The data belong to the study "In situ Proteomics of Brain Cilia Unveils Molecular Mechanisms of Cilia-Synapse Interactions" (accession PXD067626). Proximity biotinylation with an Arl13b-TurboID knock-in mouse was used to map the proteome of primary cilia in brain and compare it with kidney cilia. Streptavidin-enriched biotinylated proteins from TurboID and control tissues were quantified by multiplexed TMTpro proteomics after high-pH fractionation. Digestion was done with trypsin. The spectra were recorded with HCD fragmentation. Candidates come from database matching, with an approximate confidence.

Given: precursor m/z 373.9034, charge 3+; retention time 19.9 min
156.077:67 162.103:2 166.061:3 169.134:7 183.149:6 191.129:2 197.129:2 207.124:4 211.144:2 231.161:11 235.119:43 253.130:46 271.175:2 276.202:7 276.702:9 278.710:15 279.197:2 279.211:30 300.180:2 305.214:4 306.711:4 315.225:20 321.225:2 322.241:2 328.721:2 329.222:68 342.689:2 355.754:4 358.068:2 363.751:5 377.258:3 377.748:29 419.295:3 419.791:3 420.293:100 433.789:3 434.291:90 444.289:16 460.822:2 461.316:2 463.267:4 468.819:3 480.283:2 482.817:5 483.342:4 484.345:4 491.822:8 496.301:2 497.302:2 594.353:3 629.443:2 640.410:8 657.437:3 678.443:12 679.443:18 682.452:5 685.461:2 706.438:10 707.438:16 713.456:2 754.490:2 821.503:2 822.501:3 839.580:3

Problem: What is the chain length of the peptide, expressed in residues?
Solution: 7 amino acid residues.

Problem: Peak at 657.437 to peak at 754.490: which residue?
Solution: That is a gap of 97.053, so it matches proline (P) (residue mass 97.053).

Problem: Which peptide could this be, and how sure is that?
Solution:
- (tmtpro)-RPVPLPH (high)

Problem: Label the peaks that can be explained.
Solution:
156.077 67 y1
162.103 2 ?
166.061 3 ?
169.134 7 PV-28 internal
183.149 6 PL-28 internal
191.129 2 ?
197.129 2 PV internal
207.124 4 ?
211.144 2 PL internal
231.161 11 b1^2
235.119 43 y2-18
253.130 46 y2
271.175 2 b2-17^2
276.202 7 ?
276.702 9 ?
278.710 15 ?
279.197 2 ?
279.211 30 ?
300.180 2 ?
305.214 4 intact tag
306.711 4 ?
315.225 20 ?
321.225 2 ?
322.241 2 ?
328.721 2 ?
329.222 68 b3^2
342.689 2 ?
355.754 4 ?
358.068 2 ?
363.751 5 ?
377.258 3 ?
377.748 29 b4^2
419.295 3 ?
419.791 3 ?
420.293 100 ?
433.789 3 ?
434.291 90 b5^2
444.289 16 ?
460.822 2 ?
461.316 2 b1
463.267 4 y4
468.819 3 ?
480.283 2 ?
482.817 5 b6^2
483.342 4 ?
484.345 4 ?
491.822 8 ?
496.301 2 ?
497.302 2 ?
594.353 3 ?
629.443 2 a3
640.410 8 b3-17
657.437 3 b3
678.443 12 ?
679.443 18 ?
682.452 5 ?
685.461 2 ?
706.438 10 ?
707.438 16 ?
713.456 2 ?
754.490 2 b4
821.503 2 ?
822.501 3 ?
839.580 3 ?

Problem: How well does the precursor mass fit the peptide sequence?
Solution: The m/z should be 373.9034 in theory, so the error is -0.1 ppm.

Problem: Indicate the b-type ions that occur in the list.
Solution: b1, b3, b4, b5 and b6.